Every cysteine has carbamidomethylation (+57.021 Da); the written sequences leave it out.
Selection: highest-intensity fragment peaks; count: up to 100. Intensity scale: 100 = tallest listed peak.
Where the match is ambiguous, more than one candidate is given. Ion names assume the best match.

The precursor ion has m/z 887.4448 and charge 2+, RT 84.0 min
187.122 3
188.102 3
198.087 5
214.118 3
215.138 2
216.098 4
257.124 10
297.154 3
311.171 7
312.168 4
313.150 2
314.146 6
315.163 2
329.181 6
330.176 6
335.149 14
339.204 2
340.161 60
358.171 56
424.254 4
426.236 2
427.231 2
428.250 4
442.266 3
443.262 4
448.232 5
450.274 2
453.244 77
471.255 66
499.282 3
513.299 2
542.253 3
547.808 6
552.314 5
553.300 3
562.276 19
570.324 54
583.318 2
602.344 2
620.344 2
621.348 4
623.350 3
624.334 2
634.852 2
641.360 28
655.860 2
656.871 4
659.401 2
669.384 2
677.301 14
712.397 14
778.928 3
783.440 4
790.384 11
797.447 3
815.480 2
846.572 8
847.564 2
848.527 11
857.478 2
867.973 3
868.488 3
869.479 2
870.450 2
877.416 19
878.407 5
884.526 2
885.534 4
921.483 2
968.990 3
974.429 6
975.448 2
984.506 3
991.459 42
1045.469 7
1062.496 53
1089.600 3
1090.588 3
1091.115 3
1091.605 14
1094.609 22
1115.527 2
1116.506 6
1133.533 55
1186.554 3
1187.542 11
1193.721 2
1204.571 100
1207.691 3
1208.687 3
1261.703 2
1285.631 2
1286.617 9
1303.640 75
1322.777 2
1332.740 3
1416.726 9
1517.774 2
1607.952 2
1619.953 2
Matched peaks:
335.149 → y2 +CR
448.232 → y3 +L
562.276 → y4 +N
677.301 → y5 +D
790.384 → y6 +L
877.416 → y7 +S
991.459 → y8 +N
1062.496 → y9 +A
1133.533 → y10 +A
1204.571 → y11 +A
1303.640 → y12 +V
1416.726 → y13 +L
1517.774 → y14 +T
257.124 → b2 +(carb)-VN
358.171 → b3 +T
471.255 → b4 +L
570.324 → b5 +V
641.360 → b6 +A
712.397 → b7 +A
783.440 → b8 +A
984.506 → b10 +NS
974.429 → y8-NH3
1045.469 → y9-NH3
1115.527 → y10-H2O
1116.506 → y10-NH3
1186.554 → y11-H2O
1187.542 → y11-NH3
1285.631 → y12-H2O
1286.617 → y12-NH3
340.161 → b3-H2O
453.244 → b4-H2O
552.314 → b5-H2O
553.300 → b5-NH3
623.350 → b6-H2O
624.334 → b6-NH3
330.176 → a3
443.262 → a4
188.102 → internal NT-CO
198.087 → internal NT-H2O
214.118 → internal AAA
215.138 → internal TL
216.098 → internal NT
297.154 → internal NSL-H2O
311.171 → internal NTL-H2O
315.163 → internal NSL
329.181 → internal NTL
428.250 → internal NTLV
Candidates: {"(carb)-VNTLVAAANSLDNLCR": 0.99}
Formula: C72H124N24O26S; Calculated mass: 1772.8839 Da; Error: -5.0 ppm; Share of listed intensity explained: 83%; Cleavages seen: 13 of 15; Protein: Transformation/transcription domain-associated protein (TRRAP, Q9Y4A5); Organism: Homo sapiens; Neutral mass: 1772.875 Da; Order not fixed by the main ion series: V1-N2, C15-R16

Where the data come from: Origin (species): Homo sapiens. The study examines how HER2-positive BT-474 breast cancer cells respond to the kinase inhibitor lapatinib and how kinome reprogramming and signalling rewiring arise in an established lapatinib-resistant cell line model. Proteome, kinome and phosphoproteome were profiled by mass spectrometry in three biological replicates. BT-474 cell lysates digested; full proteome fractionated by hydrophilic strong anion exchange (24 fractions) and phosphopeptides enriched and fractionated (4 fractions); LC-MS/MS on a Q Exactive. Sample conditions: strain: BT-474; material: cultured breast cancer cells; extract: full proteome, hydrophilic strong anion exchange fractionation; fraction: 4. Protease for the digest: trypsin. Precursor fragmentation: HCD.